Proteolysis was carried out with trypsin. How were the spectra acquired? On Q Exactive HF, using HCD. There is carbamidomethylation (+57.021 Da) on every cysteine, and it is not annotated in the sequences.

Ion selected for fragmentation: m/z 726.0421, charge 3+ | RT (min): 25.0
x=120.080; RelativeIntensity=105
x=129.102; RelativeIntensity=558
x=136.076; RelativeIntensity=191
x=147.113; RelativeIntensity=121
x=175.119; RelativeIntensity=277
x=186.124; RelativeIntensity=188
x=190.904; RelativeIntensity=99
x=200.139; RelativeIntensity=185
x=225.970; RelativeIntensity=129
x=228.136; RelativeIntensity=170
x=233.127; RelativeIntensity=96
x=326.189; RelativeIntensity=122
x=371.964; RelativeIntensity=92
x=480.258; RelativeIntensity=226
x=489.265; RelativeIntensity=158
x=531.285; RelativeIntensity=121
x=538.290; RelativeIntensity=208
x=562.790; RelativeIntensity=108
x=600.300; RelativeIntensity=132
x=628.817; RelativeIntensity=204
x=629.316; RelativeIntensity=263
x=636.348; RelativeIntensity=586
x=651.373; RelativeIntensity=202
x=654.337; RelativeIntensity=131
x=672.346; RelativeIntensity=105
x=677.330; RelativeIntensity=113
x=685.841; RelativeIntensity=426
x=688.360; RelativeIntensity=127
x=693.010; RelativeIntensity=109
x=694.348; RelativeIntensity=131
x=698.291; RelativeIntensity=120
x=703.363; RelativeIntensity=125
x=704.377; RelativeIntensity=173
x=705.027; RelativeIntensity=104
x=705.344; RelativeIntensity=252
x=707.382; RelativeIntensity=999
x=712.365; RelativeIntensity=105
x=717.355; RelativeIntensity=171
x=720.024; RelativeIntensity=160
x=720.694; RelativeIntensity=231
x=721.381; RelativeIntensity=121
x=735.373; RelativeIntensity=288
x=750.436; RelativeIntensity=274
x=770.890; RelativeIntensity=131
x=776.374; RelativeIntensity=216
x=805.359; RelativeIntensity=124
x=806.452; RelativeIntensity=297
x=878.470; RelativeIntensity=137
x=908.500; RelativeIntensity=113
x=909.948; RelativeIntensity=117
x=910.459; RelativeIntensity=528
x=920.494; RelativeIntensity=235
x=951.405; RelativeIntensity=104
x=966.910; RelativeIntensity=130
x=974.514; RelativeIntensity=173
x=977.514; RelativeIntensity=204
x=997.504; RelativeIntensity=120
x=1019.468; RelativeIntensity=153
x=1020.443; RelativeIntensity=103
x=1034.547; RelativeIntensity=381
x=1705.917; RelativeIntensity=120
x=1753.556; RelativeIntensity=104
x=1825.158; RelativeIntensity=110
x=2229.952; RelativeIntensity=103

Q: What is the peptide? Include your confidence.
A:
1. RPFHLVGTSM[+15.9949]GGNVAGVYAAR - 99%

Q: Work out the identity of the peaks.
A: 175.119 y1, 480.258 y4, 636.348 y6, 707.382 y7, 806.452 y8, 920.494 y9, 977.514 y10, 489.265 y10++, 1034.547 y11, 538.290 b4, 651.373 b5, 326.189 b5++, 750.436 b6, 908.500 b8, 600.300 b11++, 628.817 b12++, 685.841 b13++, 735.373 b14++, 770.890 b15++, 562.790 b10-H2O++, 677.330 b13-NH3++, 720.024 precursor-H2O+++, 228.136 internal-VAG, 120.080 F immonium, 136.076 Y immonium, 629.316 b12++ iso1

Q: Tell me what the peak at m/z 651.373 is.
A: That's b5 at m/z 651.373, in other words the first 5 residues (RPFHL), charge 1+.